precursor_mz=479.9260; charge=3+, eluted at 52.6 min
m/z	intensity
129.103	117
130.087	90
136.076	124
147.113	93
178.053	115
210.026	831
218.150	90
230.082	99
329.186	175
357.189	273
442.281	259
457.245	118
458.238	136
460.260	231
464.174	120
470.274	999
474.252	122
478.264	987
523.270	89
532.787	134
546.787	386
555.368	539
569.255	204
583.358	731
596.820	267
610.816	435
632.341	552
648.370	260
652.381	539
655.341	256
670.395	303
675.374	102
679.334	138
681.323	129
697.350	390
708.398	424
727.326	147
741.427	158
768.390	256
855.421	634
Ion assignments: y1-H2O 129.10, y1-NH3 130.09, y1 147.11, y2 218.15, y3-NH3 329.19, b3 357.19, a4 442.28, b4 470.27, p-NH3 3+ 474.25, y10-NH3 2+ 532.79, b10 2+ 546.79, b5 583.36, y11-H2O 2+ 596.82, b11 2+ 610.82, b6-H2O 652.38, b6 670.40, y6-H2O 679.33, y6 697.35, b7 741.43, y7 768.39, y8 855.42
Peptide: ARELLSASLEQAK with a sodium ion in place of a proton (+21.982 Da) (unlocalised) - 90%
Protein: Uncharacterized protein (CHLRE_09g405500v5, A0A2K3DF70)
Position in protein: 137-149
Observed mass: 1436.756 Da

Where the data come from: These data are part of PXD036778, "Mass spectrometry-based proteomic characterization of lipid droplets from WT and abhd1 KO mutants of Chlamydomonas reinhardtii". The biological material was derived from Chlamydomonas reinhardtii. Sample conditions: material: isolated lipid droplets; treatment: nitrogen starvation; genotype: abhd1-1 knockout. Enzyme used for proteolysis: trypsin. The instrument used was Q Exactive HF.